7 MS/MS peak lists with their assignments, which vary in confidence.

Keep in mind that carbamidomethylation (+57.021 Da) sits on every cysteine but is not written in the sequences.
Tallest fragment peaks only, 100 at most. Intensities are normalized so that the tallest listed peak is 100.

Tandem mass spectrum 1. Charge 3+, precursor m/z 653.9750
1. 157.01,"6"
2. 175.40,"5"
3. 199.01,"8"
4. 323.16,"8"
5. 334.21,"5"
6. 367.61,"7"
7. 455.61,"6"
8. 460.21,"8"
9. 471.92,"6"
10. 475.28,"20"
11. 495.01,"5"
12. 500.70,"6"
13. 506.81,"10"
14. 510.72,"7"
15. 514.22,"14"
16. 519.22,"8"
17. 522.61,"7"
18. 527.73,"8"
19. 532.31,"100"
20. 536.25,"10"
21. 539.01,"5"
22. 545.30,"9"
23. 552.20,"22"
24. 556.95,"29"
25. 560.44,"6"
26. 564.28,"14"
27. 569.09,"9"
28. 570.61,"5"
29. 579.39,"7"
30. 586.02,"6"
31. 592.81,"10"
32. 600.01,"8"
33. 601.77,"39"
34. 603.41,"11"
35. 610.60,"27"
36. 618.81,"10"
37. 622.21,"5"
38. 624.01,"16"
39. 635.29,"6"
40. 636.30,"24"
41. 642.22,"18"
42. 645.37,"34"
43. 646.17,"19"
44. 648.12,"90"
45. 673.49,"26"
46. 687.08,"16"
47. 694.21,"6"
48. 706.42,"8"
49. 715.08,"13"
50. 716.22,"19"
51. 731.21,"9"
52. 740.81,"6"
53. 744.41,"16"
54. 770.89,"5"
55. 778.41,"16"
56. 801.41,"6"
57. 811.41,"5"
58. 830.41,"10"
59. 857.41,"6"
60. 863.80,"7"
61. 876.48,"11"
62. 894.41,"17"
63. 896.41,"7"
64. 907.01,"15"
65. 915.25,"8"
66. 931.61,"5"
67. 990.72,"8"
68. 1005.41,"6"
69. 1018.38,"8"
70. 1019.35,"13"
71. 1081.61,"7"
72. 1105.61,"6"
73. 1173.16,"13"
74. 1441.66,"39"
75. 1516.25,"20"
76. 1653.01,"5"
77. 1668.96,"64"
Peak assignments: 475.28 [y3], 532.31 [y4], 645.37 [y5], 323.16 [y5++], 471.92 [y8++], 1441.66 [y12], 770.89 [y13++], 1668.96 [y15], 915.25 [y16++], 610.60 [y16+++], 519.22 [b5], 1018.38 [b9], 601.77 [b11++], 715.08 [b13++], 811.41 [y7-H2O], 500.70 [b9-H2O++], 592.81 [b11-H2O++], 514.22 [y4-H2O or y13+++], 564.28 [y10-NH3++ or y10-H2O++], 648.12 [precursor-H2O+++]
Proposed peptide: MCGAVHCSDIAILGYHR
Posterior probability: 99%
Theoretical neutral mass: 1958.8913 Da
Precursor mass error: +6.0 ppm
Intensity explained: 47%

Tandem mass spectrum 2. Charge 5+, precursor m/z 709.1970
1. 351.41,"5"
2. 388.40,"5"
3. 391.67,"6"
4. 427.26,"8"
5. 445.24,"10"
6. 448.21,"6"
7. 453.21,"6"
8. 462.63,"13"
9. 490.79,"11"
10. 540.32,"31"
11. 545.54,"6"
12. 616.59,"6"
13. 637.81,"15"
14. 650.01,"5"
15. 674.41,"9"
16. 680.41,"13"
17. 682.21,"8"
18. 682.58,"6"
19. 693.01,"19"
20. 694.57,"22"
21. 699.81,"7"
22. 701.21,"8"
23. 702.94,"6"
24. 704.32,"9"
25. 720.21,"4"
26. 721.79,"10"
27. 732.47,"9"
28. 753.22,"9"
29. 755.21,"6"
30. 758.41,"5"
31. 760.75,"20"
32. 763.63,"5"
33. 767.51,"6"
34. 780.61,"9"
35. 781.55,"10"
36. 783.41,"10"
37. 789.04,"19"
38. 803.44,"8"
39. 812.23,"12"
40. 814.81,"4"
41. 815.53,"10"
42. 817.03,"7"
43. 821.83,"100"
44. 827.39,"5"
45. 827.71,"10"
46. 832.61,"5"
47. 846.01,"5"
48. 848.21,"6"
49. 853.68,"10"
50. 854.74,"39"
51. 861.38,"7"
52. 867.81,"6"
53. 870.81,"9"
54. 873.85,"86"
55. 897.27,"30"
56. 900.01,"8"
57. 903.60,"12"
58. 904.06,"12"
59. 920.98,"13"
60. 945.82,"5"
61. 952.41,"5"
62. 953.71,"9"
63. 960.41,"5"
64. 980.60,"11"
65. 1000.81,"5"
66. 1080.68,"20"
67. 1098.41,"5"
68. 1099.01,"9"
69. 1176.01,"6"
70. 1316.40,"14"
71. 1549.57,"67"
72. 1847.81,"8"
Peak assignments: 388.40 [y3], 445.24 [y4], 693.01 [y13++], 680.41 [y18+++], 821.83 [y22+++], 854.74 [y23+++], 873.85 [y24+++], 897.27 [y25+++], 682.58 [b6], 781.55 [b7], 462.63 [b9++], 980.60 [b10], 490.79 [b10++], 540.32 [b11++], 702.94 [b14++], 763.63 [b7-H2O], 427.26 [y4-H2O or b8++]
Proposed peptide: RADILIVAAGVPDLVKPEWIKPGACVIDVGVNR isolated at M+1
Posterior probability: 75%
Competing matches: RADILIVAAGVPDLVKPEWIKPGACVIDVGVN[Deamidated]R, 5%
Deamidation and a 13C precursor both add about 1 Da.

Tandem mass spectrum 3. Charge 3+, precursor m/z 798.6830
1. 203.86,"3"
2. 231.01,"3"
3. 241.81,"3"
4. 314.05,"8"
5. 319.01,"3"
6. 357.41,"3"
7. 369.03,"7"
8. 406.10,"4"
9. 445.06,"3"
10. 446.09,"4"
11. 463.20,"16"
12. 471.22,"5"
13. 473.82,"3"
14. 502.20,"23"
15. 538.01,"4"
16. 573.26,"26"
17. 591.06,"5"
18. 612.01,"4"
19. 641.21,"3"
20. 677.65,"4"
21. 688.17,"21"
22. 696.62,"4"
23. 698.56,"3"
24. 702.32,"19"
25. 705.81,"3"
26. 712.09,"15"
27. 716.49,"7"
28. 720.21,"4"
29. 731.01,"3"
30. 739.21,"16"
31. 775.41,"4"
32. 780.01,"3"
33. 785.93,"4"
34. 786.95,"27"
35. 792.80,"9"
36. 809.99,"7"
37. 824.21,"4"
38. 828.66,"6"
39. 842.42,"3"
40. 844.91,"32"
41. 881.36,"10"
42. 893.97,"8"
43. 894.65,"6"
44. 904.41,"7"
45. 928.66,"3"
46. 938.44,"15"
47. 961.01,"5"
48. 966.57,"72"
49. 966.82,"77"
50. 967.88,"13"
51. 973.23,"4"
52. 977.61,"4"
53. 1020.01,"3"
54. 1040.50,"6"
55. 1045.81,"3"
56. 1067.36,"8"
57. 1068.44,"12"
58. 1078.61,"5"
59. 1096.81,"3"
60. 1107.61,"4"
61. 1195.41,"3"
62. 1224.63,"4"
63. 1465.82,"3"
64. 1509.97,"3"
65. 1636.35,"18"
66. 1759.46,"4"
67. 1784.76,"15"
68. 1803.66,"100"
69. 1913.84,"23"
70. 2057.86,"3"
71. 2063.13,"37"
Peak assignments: 319.01 [y3], 406.10 [y4], 739.21 [y7], 1040.50 [y10], 702.32 [y13++], 844.91 [y16++], 1803.66 [y17], 2063.13 [y20], 1067.36 [y21++], 712.09 [y21+++], 591.06 [b6], 677.65 [b13++], 828.66 [b16++], 314.05 [b3-H2O], 502.20 [b5-H2O], 573.26 [b6-H2O], 688.17 [b7-H2O], 973.23 [b10-H2O], 1784.76 [b17-H2O], 2057.86 [b20-H2O], 463.20 [y5 or b4], 966.57 [y19++ or b18++], 1913.84 [b18-H2O or y19-H2O]
Proposed peptide: EMAMGADN[Deamidated]GIHLLDDAFEGSDGK
Posterior probability: 95%
Theoretical neutral mass: 2393.0151 Da
Precursor mass error: +5.0 ppm
Intensity explained: 58%

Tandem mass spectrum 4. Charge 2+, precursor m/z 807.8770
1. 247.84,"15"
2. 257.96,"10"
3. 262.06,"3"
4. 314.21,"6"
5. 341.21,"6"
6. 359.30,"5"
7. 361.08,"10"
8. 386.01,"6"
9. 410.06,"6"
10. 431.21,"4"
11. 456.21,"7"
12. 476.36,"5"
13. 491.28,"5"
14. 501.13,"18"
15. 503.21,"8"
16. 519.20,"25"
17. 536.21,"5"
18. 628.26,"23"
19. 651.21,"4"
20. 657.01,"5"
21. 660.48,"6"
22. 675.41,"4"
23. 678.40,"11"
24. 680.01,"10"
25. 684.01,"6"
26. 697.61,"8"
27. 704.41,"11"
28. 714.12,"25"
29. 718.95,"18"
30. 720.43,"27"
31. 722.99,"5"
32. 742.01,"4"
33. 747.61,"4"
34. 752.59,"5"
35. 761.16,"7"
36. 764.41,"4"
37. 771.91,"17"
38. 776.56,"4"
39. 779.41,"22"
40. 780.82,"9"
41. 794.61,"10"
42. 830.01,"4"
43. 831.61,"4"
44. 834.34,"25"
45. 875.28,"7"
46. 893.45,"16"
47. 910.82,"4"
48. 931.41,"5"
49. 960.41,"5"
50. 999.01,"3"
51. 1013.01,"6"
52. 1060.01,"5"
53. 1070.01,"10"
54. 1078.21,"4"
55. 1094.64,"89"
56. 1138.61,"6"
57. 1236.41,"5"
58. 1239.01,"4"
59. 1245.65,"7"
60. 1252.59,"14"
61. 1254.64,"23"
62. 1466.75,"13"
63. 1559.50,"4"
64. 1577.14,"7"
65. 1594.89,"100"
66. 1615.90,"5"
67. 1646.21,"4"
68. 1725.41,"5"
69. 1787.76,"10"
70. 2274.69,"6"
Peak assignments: 361.08 [y3], 476.36 [y4], 720.43 [y6], 834.34 [y7], 1094.64 [y9], 1254.64 [y10], 628.26 [y10++], 678.40 [y11++], 714.12 [y12++], 257.96 [b3], 359.30 [b4], 519.20 [b5], 779.41 [b7], 893.45 [b8], 1252.59 [b11], 1466.75 [b13], 341.21 [b4-H2O], 501.13 [b5-H2O], 761.16 [b7-H2O], 875.28 [b8-H2O], 491.28 [a5]
Proposed peptide: DAATCPYNPFDLTK isolated at M+2
Posterior probability: 99%
Theoretical neutral mass: 1611.7239 Da
Intensity explained: 49%

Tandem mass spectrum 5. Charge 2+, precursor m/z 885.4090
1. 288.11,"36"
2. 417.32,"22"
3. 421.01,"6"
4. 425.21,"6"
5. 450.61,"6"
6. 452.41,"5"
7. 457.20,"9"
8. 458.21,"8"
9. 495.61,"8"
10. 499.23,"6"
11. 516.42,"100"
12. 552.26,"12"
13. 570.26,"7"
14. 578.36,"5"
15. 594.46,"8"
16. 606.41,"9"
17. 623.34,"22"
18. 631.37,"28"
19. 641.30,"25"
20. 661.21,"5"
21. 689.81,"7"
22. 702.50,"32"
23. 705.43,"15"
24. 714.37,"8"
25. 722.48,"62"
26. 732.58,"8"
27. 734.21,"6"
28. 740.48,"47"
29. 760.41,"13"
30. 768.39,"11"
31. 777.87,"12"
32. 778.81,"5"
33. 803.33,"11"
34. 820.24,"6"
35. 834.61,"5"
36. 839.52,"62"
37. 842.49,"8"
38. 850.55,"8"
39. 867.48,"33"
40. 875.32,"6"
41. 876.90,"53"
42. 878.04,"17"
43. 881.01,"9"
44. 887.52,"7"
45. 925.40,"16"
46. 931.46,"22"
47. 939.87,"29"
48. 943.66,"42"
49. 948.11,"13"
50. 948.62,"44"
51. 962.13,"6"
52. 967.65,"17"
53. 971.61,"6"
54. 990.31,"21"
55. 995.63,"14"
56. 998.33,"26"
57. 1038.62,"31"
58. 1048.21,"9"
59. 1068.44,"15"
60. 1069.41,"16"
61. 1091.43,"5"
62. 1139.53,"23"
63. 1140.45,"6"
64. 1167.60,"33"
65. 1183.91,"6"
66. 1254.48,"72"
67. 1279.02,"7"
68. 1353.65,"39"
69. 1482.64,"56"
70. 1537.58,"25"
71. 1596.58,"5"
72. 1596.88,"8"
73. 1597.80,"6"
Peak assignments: 288.11 [y2], 417.32 [y3], 516.42 [y4], 631.37 [y5], 702.50 [y6], 839.52 [y7], 967.65 [y8], 1038.62 [y9], 1167.60 [y10], 803.33 [b7], 931.46 [b8], 1068.44 [b9], 1139.53 [b10], 570.26 [b10++], 1254.48 [b11], 1353.65 [b12], 1482.64 [b13], 768.39 [y13-H2O++], 457.20 [b4-NH3], 714.37 [b6-H2O], 1140.45 [b10 13C]
Proposed peptide: SEQEEEAQHADVEIR
Posterior probability: 99%
Theoretical neutral mass: 1768.7864 Da
Precursor mass error: +9.6 ppm
Intensity explained: 46%

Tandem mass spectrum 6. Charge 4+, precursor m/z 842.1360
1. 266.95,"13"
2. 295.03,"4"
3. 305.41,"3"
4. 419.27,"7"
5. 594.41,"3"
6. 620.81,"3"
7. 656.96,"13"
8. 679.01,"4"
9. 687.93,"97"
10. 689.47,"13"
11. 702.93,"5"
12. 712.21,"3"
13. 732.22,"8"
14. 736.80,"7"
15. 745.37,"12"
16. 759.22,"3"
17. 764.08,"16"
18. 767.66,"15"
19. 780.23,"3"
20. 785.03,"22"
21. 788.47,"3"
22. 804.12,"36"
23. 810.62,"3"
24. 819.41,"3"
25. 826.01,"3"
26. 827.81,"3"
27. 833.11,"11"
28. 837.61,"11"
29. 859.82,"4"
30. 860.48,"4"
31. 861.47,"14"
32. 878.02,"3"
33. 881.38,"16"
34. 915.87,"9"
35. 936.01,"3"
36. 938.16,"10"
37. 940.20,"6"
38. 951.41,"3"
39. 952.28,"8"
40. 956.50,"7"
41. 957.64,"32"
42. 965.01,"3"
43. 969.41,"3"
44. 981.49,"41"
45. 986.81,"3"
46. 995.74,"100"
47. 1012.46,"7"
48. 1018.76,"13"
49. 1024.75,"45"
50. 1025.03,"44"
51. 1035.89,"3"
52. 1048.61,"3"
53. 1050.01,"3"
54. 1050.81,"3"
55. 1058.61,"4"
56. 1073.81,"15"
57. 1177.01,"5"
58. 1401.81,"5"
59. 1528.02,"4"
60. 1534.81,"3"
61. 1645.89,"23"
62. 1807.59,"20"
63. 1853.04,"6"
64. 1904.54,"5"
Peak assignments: 788.47 [y5], 956.50 [y7], 687.93 [y10++], 745.37 [y11++], 915.87 [y14++], 656.96 [y15+++], 1177.01 [y18++], 785.03 [y18+++], 861.47 [y20+++], 957.64 [y22+++], 981.49 [y23+++], 295.03 [b2], 1012.46 [b8], 1534.81 [b12], 767.66 [b12++], 881.38 [b14++], 995.74 [b16++], 804.12 [b19+++], 266.95 [a2], 837.61 [precursor-H2O++++]
Proposed peptide: FFEACELDFTHHLIDDFRDPAYYTWR isolated at M+1
Posterior probability: 99%
Theoretical neutral mass: 3363.5084 Da
Intensity explained: 57%

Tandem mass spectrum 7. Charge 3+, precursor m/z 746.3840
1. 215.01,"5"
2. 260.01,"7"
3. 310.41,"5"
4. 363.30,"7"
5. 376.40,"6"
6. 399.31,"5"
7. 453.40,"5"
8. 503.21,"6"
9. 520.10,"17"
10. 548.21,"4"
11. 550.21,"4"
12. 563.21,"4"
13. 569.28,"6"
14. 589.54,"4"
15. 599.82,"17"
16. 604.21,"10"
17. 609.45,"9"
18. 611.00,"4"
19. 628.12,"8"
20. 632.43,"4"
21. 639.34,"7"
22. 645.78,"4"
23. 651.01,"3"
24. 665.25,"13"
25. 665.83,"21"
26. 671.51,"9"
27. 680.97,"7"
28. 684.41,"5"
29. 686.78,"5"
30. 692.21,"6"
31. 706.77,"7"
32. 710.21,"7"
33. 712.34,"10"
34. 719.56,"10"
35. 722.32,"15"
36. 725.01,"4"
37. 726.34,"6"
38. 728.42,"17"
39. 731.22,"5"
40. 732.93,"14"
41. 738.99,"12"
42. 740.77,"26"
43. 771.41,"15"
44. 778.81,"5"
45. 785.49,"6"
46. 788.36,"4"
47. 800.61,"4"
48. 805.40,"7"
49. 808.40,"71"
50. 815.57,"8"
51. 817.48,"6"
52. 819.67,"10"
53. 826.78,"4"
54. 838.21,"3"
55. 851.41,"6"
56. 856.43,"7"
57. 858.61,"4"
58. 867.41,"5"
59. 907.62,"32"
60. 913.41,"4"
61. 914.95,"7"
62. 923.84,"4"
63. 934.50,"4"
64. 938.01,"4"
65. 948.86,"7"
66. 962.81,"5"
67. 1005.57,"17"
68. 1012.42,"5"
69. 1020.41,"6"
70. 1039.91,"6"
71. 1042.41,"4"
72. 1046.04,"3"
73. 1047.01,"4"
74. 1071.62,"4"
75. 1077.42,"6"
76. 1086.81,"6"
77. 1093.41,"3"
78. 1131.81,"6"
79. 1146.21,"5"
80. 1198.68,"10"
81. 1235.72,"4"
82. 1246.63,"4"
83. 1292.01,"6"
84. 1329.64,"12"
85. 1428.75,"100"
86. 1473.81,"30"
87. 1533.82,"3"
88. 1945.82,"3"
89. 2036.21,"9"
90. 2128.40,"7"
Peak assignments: 363.30 [y3], 808.40 [y7], 907.62 [y8], 520.10 [y9++], 726.34 [y14++], 819.67 [y16++], 1012.42 [y20++], 728.42 [b7], 785.49 [b8], 913.41 [b10], 1198.68 [b13], 599.82 [b13++], 1329.64 [b14], 665.83 [b14++], 1428.75 [b15], 1020.41 [y9-H2O]
Proposed peptide: IVTTALEGGADGIMVPQGYSEK isolated at M+1
Posterior probability: 90%
Theoretical neutral mass: 2235.1093 Da
Intensity explained: 40%

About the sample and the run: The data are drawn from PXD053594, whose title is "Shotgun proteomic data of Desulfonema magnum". Organism of origin: Desulfonema magnum str. Montpellier. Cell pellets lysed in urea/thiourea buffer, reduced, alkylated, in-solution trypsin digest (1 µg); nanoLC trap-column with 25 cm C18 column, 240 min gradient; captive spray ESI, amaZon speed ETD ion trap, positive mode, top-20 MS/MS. Proteolysis was carried out with trypsin. The spectra were recorded on Bruker Daltonics amaZon series. Expect fragment mass errors of up to 0.5 m/z.